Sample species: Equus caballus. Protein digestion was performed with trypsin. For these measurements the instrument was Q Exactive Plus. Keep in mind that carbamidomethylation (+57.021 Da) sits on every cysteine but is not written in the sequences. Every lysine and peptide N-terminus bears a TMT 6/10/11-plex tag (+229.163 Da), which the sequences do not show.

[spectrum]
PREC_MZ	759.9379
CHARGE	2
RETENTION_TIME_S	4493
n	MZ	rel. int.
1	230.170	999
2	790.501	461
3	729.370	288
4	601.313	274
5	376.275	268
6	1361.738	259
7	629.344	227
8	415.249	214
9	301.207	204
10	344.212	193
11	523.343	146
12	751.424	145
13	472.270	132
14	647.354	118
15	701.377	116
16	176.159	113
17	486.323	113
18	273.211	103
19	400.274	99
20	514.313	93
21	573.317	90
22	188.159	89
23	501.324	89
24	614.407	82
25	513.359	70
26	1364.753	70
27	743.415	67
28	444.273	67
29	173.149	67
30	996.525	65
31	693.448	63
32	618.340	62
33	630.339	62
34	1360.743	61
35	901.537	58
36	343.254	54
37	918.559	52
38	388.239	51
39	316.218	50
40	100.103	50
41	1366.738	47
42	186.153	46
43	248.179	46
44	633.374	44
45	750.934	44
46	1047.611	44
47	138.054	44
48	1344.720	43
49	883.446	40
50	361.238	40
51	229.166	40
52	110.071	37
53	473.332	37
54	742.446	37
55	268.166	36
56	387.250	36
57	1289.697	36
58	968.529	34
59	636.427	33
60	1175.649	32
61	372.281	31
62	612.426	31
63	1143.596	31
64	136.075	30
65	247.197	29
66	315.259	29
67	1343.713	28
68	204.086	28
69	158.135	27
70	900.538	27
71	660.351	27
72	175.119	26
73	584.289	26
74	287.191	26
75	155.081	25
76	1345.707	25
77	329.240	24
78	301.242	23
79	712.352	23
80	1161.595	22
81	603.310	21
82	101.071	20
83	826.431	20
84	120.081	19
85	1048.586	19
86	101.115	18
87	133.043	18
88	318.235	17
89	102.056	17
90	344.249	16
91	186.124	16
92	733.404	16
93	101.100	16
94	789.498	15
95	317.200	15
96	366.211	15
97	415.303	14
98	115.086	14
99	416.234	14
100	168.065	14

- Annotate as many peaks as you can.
  - 101.07: Imm-Q
- 102.06: Imm-E
- 120.08: Imm-F
- 230.17: cleaved tag
- 268.17: int. PGL
- 316.22: a1
- 344.21: b1
- 376.28: y1
- 444.27: a2
- 472.27: b2
- 523.34: y2
- 573.32: a3
- 584.29: b3-NH3
- 601.31: b3
- 636.43: y3
- 693.45: y4
- 701.38: a4
- 729.37: b4
- 750.93: parent-H2O^2+
- 751.42: parent-NH3^2+
- 790.50: y5
- 826.43: b5
- 883.45: b6
- 901.54: y6-NH3
- 918.56: y6
- 968.53: a7
- 996.53: b7
- 1047.61: y7
- 1143.60: b8
- 1175.65: y8

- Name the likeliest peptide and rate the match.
  NQEQPGLFK
Confidence: 99%

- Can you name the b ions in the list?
  b1, b2, b3, b4, b5, b6, b7 and b8.